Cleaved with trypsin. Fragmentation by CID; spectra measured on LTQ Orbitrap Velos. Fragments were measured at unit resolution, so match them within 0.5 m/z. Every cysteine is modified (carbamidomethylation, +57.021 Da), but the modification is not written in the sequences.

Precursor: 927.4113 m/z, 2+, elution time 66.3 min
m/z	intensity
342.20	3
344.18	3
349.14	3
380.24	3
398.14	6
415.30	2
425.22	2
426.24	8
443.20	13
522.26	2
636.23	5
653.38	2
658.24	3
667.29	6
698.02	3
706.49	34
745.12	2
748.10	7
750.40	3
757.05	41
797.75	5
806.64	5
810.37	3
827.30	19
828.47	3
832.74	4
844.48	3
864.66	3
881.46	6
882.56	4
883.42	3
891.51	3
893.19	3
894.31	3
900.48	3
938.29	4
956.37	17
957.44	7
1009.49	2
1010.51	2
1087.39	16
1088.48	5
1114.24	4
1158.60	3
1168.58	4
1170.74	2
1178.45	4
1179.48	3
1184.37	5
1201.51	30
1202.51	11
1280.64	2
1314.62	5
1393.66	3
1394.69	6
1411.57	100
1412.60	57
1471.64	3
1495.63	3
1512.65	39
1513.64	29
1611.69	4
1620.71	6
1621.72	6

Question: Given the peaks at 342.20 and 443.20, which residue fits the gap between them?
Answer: Delta = 101.00; match: threonine (T) (residue mass 101.05).

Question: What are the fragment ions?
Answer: 349.14 (y3+), 667.29 (y6+), 827.30 (y7+), 956.37 (y8+), 1087.39 (y9+), 1201.51 (y10+), 1314.62 (y11+), 1411.57 (y12+), 706.49 (y12++), 1512.65 (y13+), 757.05 (y13++), 1611.69 (y14+), 342.20 (b4+), 443.20 (b5+), 653.38 (b7+), 1620.71 (b15+), 810.37 (y7-NH3+), 938.29 (y8-H2O+), 1184.37 (y10-NH3+), 1393.66 (y12-H2O+), 1495.63 (y13-NH3+), 425.22 (b5-H2O+), 426.24 (b5-NH3+), 522.26 (b6-H2O+), 636.23 (b7-NH3+), 750.40 (b8-NH3+), 881.46 (b9-NH3+), 1009.49 (b10-H2O+), 415.30 (a5+), 828.47 (y7+ iso1), 957.44 (y8+ iso1), 1088.48 (y9+ iso1), 1202.51 (y10+ iso1), 1412.60 (y12+ iso1), 1513.64 (y13+ iso1), 1621.72 (b15+ iso1)

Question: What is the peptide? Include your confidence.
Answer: GNAVTPINMECGNFDSK (prob. 99%)

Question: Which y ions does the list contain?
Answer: y3, y6, y7, y8, y9, y10, y11, y12, y13 and y14.

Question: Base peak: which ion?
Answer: The peak at m/z 1411.57 belongs to y12+, i.e. the last 12 residues (PINMECGNFDSK), charge 1+.